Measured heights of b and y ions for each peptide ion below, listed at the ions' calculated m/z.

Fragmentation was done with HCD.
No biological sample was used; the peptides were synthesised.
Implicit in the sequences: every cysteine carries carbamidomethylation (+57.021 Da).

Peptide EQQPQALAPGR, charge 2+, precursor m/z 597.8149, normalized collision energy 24
175.119 : 1 <y_1>,
232.140 : 2 <y_2>,
258.108 : 15 <b_2>,
329.193 : 55 <y_3>,
386.167 : 18 <b_3>,
400.230 : 44 <y_4>,
405.235 : 35 <y_8++>,
469.264 : 11 <y_9++>,
513.314 : 15 <y_5>,
584.352 : 11 <y_6>,
682.315 : 3 <b_6>,
712.410 : 4 <y_7>,
795.400 : 5 <b_7>,
809.463 : 100 <y_8>,
866.437 : 8 <b_8>,
937.521 : 15 <y_9>

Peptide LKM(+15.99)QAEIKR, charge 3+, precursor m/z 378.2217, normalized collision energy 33
175.119 : 100 <y_1>,
195.114 : 12 <b_3++>,
208.653 : 31 <y_3++>,
242.186 : 21 <b_2>,
294.662 : 2 <b_5++>,
303.214 : 58 <y_2>,
308.692 : 9 <y_5++>,
372.722 : 7 <y_6++>,
389.222 : 3 <b_3>,
416.298 : 66 <y_3>,
446.239 : 32 <y_7++>,
510.287 : 30 <y_8++>,
517.280 : 3 <b_4>,
545.341 : 61 <y_4>,
616.378 : 84 <y_5>,
717.360 : 3 <b_6>,
744.436 : 42 <y_6>,
891.472 : 9 <y_7>

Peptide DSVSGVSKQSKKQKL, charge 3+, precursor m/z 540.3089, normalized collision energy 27
203.066 : 10 <b_2>,
260.197 : 1 <y_2>,
302.135 : 3 <b_3>,
389.167 : 4 <b_4>,
537.835 : 7 <y_9++>,
587.369 : 4 <y_10++>,
615.880 : 30 <y_11++>,
659.396 : 100 <y_12++>,
708.930 : 27 <y_13++>,
744.412 : 2 <b_14++>,
752.446 : 1 <y_14++>

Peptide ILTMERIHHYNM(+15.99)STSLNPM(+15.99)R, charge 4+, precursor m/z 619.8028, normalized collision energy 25
210.107 : 18 <y_3++>,
227.175 : 27 <b_2>,
267.129 : 9 <y_4++>,
323.671 : 5 <y_5++>,
419.207 : 100 <y_3>,
519.255 : 18 <b_12+++>,
533.250 : 68 <y_4>,
591.766 : 14 <y_10++>,
646.334 : 27 <y_5>,
686.668 : 5 <b_17+++>,
704.861 : 9 <b_11++>,
733.366 : 50 <y_6>,
750.679 : 45 <y_18+++>,
778.379 : 23 <b_12++>,
788.373 : 9 <y_19+++>,
821.895 : 14 <b_13++>,
834.414 : 9 <y_7>,
872.419 : 14 <b_14++>,
915.935 : 36 <b_15++>,
921.446 : 9 <y_8>,
972.477 : 32 <b_16++>,
1029.498 : 14 <b_17++>